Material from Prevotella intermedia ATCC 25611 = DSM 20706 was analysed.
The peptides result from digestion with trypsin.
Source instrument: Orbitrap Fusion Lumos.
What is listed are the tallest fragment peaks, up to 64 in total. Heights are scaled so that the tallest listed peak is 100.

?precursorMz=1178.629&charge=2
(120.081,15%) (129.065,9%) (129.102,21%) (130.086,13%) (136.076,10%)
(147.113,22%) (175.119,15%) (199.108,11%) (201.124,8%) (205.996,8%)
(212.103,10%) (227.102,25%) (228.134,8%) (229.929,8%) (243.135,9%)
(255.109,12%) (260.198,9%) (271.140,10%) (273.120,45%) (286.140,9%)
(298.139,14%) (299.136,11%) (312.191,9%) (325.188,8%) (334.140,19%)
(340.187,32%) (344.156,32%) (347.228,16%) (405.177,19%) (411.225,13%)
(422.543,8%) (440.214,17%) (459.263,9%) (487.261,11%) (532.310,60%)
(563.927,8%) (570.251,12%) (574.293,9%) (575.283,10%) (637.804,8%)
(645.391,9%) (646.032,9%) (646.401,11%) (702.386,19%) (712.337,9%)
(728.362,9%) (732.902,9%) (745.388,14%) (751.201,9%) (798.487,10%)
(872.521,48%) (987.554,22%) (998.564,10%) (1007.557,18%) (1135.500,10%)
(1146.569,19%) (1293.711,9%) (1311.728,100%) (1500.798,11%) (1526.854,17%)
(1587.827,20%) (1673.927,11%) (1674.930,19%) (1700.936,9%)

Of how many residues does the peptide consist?
It has 24 residues.

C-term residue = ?
That is lysine (K).

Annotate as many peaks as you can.
147.11 is y1 | 260.20 is y2 | 347.23 is y3 | 532.31 is y6 | 645.39 is y7 | 872.52 is y10 | 987.55 is y11 | 1311.73 is y14 | 1526.85 is y16 | 1673.93 is y17 | 273.12 is b3 | 344.16 is b4 | 570.25 is b6 | 129.10 is y1-H2O | 130.09 is y1-NH3 | 1293.71 is y14-H2O | 255.11 is b3-H2O | 129.07 is int. GA | 199.11 is int. PE-CO | 201.12 is int. SL | 212.10 is int. PN | 227.10 is int. PE | 228.13 is int. NI | 243.14 is int. EL | 286.14 is int. IDG | 298.14 is int. APE | 325.19 is int. PNI | 340.19 is int. PEL | 411.23 is int. APEL | 440.21 is int. PNID | 702.39 is int. PELFSK | 120.08 is Imm-F | 1674.93 is y17 isotope

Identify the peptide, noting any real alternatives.
ASNAPELFSKPNIDGGLIGGASLK, very high, 99%

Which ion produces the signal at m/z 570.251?
The peak at m/z 570.251 is assigned to b6, which represents the first 6 residues (ASNAPE), charge 1+.